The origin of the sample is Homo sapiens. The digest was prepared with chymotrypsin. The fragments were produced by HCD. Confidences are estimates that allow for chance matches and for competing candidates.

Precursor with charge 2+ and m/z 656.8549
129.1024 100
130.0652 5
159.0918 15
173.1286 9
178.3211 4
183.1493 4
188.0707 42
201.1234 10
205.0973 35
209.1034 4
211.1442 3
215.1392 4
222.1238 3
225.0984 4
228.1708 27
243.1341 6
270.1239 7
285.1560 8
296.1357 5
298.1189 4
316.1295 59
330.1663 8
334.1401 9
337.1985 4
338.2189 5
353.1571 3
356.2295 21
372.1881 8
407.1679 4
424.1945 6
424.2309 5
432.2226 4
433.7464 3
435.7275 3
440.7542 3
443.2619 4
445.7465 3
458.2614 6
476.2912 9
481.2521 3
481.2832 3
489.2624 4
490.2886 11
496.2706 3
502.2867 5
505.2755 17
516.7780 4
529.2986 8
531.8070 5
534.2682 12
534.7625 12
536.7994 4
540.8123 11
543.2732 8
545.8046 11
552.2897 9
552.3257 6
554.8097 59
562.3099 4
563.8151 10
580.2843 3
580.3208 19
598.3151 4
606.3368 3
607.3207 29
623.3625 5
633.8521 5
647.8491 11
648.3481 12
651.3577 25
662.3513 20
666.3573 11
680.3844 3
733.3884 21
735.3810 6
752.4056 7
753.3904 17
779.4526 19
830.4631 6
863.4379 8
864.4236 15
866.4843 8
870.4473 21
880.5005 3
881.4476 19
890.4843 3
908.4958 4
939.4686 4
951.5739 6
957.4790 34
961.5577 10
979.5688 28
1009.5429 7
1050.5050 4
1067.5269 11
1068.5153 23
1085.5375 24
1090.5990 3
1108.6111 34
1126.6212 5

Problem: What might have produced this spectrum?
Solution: VKQSHAKSLEW
Estimated confidence: firm

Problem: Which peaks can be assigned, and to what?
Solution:
205.0973	y1
334.1401	y2
662.3513	y5
733.3884	y6
870.4473	y7
435.7275	y7(2+)
957.4790	y8
1085.5375	y9
543.2732	y9(2+)
607.3207	y10(2+)
228.1708	b2
356.2295	b3
443.2619	b4
580.3208	b5
651.3577	b6
779.4526	b7
866.4843	b8
433.7464	b8(2+)
979.5688	b9
490.2886	b9(2+)
1108.6111	b10
554.8097	b10(2+)
316.1295	y2-H2O
939.4686	y8-H2O
1067.5269	y9-H2O
1068.5153	y9-NH3
534.2682	y9-H2O(2+)
534.7625	y9-NH3(2+)
598.3151	y10-H2O(2+)
211.1442	b2-NH3
338.2189	b3-H2O
562.3099	b5-H2O
961.5577	b9-H2O
481.2832	b9-H2O(2+)
1090.5990	b10-H2O
545.8046	b10-H2O(2+)
552.3257	a5
623.3625	a6
951.5739	a9
647.8491	p-H2O(2+)
173.1286	SL-CO internal
201.1234	SL internal
209.1034	HA internal
215.1392	LE-CO internal
225.0984	SH internal
243.1341	LE internal
296.1357	SHA internal
330.1663	SLE internal
337.1985	HAK internal
353.1571	QSH internal
424.1945	QSHA internal
424.2309	SHAK internal
458.2614	KSLE internal
481.2521	KQSH internal
159.0918	immonium W
648.3481	p-H2O(2+) 13C